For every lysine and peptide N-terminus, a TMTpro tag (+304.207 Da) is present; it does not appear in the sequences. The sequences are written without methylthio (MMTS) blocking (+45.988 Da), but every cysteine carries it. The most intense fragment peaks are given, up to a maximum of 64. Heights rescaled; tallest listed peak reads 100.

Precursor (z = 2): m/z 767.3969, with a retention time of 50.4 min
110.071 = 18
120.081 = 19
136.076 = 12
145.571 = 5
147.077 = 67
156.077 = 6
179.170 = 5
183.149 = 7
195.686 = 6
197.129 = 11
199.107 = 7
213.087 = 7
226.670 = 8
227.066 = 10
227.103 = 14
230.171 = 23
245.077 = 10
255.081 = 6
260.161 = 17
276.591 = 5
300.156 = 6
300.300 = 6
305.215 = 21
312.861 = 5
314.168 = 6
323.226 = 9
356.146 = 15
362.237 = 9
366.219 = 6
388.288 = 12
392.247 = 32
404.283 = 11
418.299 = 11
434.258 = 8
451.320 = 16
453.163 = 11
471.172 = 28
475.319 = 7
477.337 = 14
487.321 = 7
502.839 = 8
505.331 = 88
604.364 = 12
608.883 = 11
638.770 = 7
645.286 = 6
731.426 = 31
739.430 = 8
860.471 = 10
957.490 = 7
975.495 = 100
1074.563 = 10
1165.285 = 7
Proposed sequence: SLPEEDVAEIQ, very strong, 99%
Modifications: only the fixed ones | Elemental formula: C60[13C]7H109N13[15N]2O25 | Error: -6.7 ppm | Share of listed intensity explained: 61% | Bond coverage: 8 of 10 | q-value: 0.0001 | Peptide ends: one end was not made by the enzyme
Identified fragments: y1 (147.077); int PE-CO (199.107); int ED-H2O (227.066); int PE (227.103); int ED (245.077); y2 (260.161); int VAE (300.156); intact tag (305.215); int PEE (356.146); b1 (392.247); int PEED (471.172); a2 (477.337); b2-H2O (487.321); b2 (505.331); b4 (731.426); b5 (860.471); b6-H2O (957.490); b6 (975.495); b7 (1074.563)

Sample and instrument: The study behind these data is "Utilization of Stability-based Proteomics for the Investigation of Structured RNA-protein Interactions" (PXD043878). The sample derives from Homo sapiens. The sample: strain: LNCaP; material: nuclear lysate. Cleaved with trypsin. Instrument and fragmentation method: Orbitrap Exploris 480, HCD.